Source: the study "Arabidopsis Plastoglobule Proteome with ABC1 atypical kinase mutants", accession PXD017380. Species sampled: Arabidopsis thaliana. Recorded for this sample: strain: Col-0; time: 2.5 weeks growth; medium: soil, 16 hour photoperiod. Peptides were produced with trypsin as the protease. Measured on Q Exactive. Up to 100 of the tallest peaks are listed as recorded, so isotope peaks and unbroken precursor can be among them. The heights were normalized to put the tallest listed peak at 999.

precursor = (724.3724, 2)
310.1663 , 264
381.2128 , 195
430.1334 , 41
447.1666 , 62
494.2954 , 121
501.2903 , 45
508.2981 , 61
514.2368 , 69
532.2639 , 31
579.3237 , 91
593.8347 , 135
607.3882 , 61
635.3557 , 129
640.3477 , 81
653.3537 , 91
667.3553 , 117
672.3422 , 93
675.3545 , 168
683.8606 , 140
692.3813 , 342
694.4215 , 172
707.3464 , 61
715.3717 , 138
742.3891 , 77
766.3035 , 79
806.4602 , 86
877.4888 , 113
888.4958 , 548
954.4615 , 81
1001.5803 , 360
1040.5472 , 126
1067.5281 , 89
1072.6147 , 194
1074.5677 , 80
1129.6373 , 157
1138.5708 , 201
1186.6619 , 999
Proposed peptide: NM(+15.99)GGALGHSLLAYK
Assignment confidence: 99%
Explained intensity: 67%
Cleavages seen: 11 of 13
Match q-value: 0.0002
Measured neutral mass: 1446.730 Da
Order not fixed by the main ion series: G7-H8, Y13-K14
Ions assigned:
m/z 381.2128: y3
m/z 430.1334: b5-NH3
m/z 447.1666: b5
m/z 494.2954: y4
m/z 501.2903: y9²⁺
m/z 593.8347: y12²⁺
m/z 607.3882: y5
m/z 635.3557: y13-CH4SO²⁺
m/z 667.3553: y13²⁺
m/z 694.4215: y6
m/z 715.3717: parent-H2O²⁺
m/z 888.4958: y8
m/z 954.4615: b10
m/z 1001.5803: y9
m/z 1067.5281: b11
m/z 1072.6147: y10
m/z 1074.5677: b12-CH4SO
m/z 1129.6373: y11
m/z 1138.5708: b12
m/z 1186.6619: y12